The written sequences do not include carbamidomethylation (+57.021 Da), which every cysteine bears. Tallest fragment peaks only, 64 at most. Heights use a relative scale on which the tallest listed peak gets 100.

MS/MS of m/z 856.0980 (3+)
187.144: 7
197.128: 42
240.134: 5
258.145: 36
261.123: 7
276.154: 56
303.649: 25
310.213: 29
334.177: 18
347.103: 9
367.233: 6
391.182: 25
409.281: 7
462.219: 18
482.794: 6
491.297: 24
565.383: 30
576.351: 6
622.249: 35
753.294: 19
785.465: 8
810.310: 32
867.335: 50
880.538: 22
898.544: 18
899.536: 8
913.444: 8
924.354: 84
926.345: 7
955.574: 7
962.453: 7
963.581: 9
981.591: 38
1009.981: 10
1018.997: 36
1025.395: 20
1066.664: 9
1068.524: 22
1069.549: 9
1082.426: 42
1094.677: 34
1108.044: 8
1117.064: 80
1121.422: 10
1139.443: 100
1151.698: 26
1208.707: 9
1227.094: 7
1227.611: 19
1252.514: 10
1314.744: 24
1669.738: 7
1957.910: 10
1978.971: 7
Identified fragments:
276.15 → y2
391.18 → y3
462.22 → y4
622.25 → y5
753.29 → y6
810.31 → y7
867.34 → y8
924.35 → y9
1025.40 → y10
1082.43 → y11
1139.44 → y12
1252.51 → y13
962.45 → y19^2
1019.00 → y20^2
1068.52 → y21^2
1117.06 → y22^2
1227.09 → y24^2
334.18 → b3
898.54 → b8
1314.74 → b12
258.15 → y2-H2O
1121.42 → y12-H2O
1009.98 → y20-H2O^2
1108.04 → y22-H2O^2
880.54 → b8-H2O
197.13 → PV internal
261.12 → YP internal
310.21 → PVI internal
347.10 → CAD internal
409.28 → PVIV internal
565.38 → PVIVR internal
Proposed peptide: IGYPVIVRPAFTLGGTGGGMCADEK (confidence 99%)
PTMs: only the fixed ones; Calculated monoisotopic mass: 2565.2720 Da; Error: +0.1 ppm; Matched intensity: 75%; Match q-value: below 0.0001; Source protein: Carbamoyl phosphate synthase large chain (carB, Q8DUP3); Protein positions: 162-186; Measured neutral mass: 2565.272 Da

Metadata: The sample was taken from Streptococcus mutans serotype C. Streptococcus mutans wild type and deletion mutants of sortase A and the 4'-phosphopantetheinyl transferase Sfp were compared. These runs are the proteomes of cytoplasmic membrane preparations from each strain. The design tests how the gene deletions change the membrane proteome. enzyme=trypsin. The mass spectrometer was Q Exactive HF.